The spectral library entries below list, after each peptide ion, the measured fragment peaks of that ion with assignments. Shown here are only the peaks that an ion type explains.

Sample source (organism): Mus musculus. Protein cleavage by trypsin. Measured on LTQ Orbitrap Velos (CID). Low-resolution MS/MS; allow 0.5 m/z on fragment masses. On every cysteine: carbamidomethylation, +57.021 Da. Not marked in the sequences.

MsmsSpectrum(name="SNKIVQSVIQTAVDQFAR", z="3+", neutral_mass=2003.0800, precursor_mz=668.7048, peak_list=[(542.4,9,"b5"),(600.2,15,"b11²⁺"),(626.6,68,"b12-H2O²⁺"),(635.6,68,"b12²⁺"),(735.5,100,"y6"),(736.5,40,"y6 M+1"),(806.5,29,"y7 or b15²⁺"),(856.7,8,"b8"),(902.1,8,"y16²⁺"),(915.8,20,"b17²⁺")])
P(correct): 0.99

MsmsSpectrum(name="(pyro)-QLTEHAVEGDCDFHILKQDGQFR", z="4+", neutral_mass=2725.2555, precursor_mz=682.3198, peak_list=[(375.9,14,"y6²⁺"),(463.8,21,"y11³⁺"),(507.3,83,"y4"),(508.3,20,"y4 M+1"),(553.1,28,"y9²⁺"),(555.5,100,"y13³⁺"),(592.4,31,"b5"),(612.7,61,"b11²⁺ or y15³⁺"),(621.6,86,"y10²⁺"),(663.3,31,"b6"),(664.5,14,"b6 M+1"),(695.2,22,"y11²⁺"),(740.9,39,"b19³⁺"),(750.5,22,"y6"),(752.8,60,"y12²⁺"),(758.3,54,"y19³⁺"),(762.5,52,"b7"),(763.6,17,"b7 M+1"),(812.1,35,"b14²⁺"),(832.6,35,"y13²⁺"),(868.7,35,"b15²⁺"),(891.4,37,"b8"),(918.7,69,"y15²⁺"),(925.3,41,"b16²⁺"),(983.3,27,"y16²⁺"),(988.9,17,"b17²⁺"),(1063.5,29,"b10")])
P(correct): 0.99

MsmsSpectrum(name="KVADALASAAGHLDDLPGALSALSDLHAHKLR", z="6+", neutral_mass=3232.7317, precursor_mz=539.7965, peak_list=[(335.5,45,"b7²⁺"),(468.3,17,"b5-NH3"),(485.4,80,"b5"),(486.4,20,"b5 M+1"),(595.6,88,"y10²⁺"),(598.4,87,"b6"),(599.4,20,"b6 M+1"),(631.1,81,"y11²⁺"),(669.5,28,"b7"),(674.7,100,"y12²⁺"),(843.2,40,"b18-H2O²⁺ or y16²⁺")])
P(correct): 0.99